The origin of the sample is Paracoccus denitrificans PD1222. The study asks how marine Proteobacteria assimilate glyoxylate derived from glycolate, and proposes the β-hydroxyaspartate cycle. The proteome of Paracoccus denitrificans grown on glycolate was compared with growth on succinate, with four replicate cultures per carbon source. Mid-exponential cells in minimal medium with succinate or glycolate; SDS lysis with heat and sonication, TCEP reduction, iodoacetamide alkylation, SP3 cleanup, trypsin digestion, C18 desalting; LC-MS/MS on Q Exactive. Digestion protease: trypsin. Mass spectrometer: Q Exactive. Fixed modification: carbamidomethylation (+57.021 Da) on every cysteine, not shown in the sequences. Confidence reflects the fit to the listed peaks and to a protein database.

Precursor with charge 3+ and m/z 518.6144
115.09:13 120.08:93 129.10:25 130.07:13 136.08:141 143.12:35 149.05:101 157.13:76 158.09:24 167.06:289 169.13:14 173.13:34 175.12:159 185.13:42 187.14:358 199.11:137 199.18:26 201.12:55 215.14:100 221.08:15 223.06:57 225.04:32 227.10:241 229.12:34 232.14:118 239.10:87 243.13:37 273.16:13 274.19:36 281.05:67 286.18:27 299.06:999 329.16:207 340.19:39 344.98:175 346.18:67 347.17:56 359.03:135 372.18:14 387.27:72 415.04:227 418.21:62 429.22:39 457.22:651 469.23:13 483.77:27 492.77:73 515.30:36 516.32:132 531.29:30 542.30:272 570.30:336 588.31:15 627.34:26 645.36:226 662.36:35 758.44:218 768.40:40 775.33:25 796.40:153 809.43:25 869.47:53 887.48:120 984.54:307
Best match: RGDQIPEIEELVR 0.99
Modifications: none | Backbone bonds with an ion: 10 of 12 | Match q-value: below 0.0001 | Protein match: Protein HflK (Pden_3670, A1B893) | Taxon: Paracoccus denitrificans | Order not shown by the fragments: R1-D3
Assigned peaks:
m/z 457.22: b4
m/z 570.30: b5
m/z 984.54: y8
m/z 542.30: a5
m/z 645.36: y5
m/z 758.44: y6
m/z 329.16: b3
m/z 175.12: y1
m/z 796.40: b7
m/z 516.32: y4
m/z 887.48: y7
m/z 492.77: y8^2
m/z 387.27: y3
m/z 869.47: y7-18
m/z 768.40: a7
m/z 429.22: a4
m/z 340.19: int(IPE)
m/z 274.19: y2
m/z 483.77: y8-18^2
m/z 627.34: y5-18
m/z 158.09: y1-17
m/z 372.18: int(EIE)
m/z 469.23: int(PEIE)